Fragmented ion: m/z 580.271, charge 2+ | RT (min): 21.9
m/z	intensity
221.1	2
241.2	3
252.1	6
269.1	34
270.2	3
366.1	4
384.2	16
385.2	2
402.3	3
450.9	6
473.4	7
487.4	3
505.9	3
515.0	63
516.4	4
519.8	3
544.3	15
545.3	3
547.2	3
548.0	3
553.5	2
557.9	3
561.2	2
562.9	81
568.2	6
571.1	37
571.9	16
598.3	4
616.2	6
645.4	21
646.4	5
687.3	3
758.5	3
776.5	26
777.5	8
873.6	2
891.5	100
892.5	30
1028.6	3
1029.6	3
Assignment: MHDMTAANLR (confidence 0.99)
Modifications: none
Bonds covered: 7 of 9
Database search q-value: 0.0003
Measured neutral mass: 1158.527 Da
Residues the ladder does not order: N8-R10
Peak annotations:
| m/z | ion |
|---|---|
| 241.2 | a2 |
| 252.1 | b2-NH3 |
| 269.1 | b2 |
| 366.1 | b3-H2O |
| 384.2 | b3 |
| 385.2 | b3 13C |
| 402.3 | y3 |
| 473.4 | y4 |
| 515.0 | y9^2 |
| 544.3 | y5 |
| 545.3 | y5 13C |
| 571.1 | precursor-H2O^2 |
| 598.3 | b5-H2O |
| 616.2 | b5 |
| 645.4 | y6 |
| 646.4 | y6 13C |
| 687.3 | b6 |
| 776.5 | y7 |
| 777.5 | y7 13C |
| 873.6 | y8-H2O |
| 891.5 | y8 |
| 892.5 | y8 13C |
| 1028.6 | y9 |
| 1029.6 | y9 13C |

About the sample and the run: Sample details: run type: fraction series; organism: Methanosaeta and Candidatus Velamenicoccus archaeovorus (enrichment culture); material: cells; medium: methanogenic medium with limonene as carbon source; fraction: gel slice 10. Digestion: trypsin. The instrument in this experiment was LTQ Orbitrap Velos; ions were fragmented by CID. Fragment masses are of low resolution, good to about 0.5 m/z.